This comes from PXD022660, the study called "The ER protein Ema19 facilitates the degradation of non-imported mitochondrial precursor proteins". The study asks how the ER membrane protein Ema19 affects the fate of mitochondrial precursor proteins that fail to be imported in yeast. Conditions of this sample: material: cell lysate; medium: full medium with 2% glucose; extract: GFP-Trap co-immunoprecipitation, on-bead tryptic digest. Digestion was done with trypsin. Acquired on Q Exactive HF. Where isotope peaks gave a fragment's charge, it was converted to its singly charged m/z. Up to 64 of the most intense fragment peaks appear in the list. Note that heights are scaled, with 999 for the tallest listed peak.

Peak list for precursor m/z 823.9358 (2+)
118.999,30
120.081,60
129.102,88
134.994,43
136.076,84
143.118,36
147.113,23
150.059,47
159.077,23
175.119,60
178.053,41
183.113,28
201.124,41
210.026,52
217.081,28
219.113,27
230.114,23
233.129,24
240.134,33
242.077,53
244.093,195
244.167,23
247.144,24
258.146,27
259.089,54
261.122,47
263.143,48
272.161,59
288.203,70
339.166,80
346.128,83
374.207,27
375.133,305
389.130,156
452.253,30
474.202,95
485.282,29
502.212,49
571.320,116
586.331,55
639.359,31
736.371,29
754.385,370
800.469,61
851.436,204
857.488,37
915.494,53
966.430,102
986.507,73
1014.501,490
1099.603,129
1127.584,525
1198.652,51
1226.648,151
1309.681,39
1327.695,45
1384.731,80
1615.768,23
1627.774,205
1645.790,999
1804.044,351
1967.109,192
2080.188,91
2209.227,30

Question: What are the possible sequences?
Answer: RPASNIDPYLVTGIM (confidence 99%)

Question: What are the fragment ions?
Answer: y1 150.059 | y2 263.143 | b6 639.359 | b7 754.385 | b8 851.436 | b9 1014.501 | b10 1127.584 | b11 1226.648 | b12 1327.695 | b13 1384.731 | b7-18 736.371 | b12-18 1309.681 | a9 986.507 | a11 1198.652 | int(VTG-18) 240.134 | int(VTG) 258.146 | int(TGI) 272.161 | int(PYL) 374.207 | imm(Y) 136.076